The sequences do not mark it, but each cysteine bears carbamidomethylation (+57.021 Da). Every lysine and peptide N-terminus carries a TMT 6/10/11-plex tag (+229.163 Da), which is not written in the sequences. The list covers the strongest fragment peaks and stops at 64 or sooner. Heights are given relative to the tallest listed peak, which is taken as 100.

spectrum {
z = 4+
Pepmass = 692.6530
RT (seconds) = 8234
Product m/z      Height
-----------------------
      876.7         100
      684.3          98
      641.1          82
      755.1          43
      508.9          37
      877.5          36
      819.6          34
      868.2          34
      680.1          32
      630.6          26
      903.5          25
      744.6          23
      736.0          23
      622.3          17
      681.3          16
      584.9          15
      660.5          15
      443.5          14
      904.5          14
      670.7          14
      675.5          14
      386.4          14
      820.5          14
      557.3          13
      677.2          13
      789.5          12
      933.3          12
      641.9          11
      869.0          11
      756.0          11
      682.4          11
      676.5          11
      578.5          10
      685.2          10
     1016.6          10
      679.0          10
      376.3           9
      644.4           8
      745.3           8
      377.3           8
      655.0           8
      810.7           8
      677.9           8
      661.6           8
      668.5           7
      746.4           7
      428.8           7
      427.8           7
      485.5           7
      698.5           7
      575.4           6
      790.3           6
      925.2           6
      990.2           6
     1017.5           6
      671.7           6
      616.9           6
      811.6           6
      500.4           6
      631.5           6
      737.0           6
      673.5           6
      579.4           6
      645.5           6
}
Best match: FPTLTNINENNPTLLNPIKR
Confidence: almost certain
Mods: only the fixed ones
Formula: C119[13C]8H209N31[15N]2O35
Precursor mass error: +1.1 ppm
Explained intensity: 44%
Bond coverage: 9 of 19
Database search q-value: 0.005
Residues the ladder does not order: F1-T3, L4-T5, P12-L14, N16-R20
Matched peaks: 876.7 -> y13(2+), 641.1 -> y9(2+), 755.1 -> y11(2+), 508.9 -> b7(2+), 819.6 -> y12(2+), 903.5 -> b6, 744.6 -> b11(2+), 584.9 -> y13(3+), 660.5 -> y15(3+) or a4, 904.5 -> b6 iso1, 557.3 -> b3-H2O, 789.5 -> b5, 933.3 -> y14(2+), 1016.6 -> b7, 428.8 -> y5(2+), 485.5 -> y6(2+), 575.4 -> b3, 790.3 -> b5 iso1, 990.2 -> y15(2+), 1017.5 -> b7 iso1

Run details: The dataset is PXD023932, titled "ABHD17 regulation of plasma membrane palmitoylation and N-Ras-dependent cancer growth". Sample from Homo sapiens. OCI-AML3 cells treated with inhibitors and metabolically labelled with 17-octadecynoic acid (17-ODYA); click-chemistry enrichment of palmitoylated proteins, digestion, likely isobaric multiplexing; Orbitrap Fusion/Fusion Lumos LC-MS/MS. Proteolysis: trypsin. Method used for fragmentation: CID. MS2 resolution: low (0.5 m/z tolerance).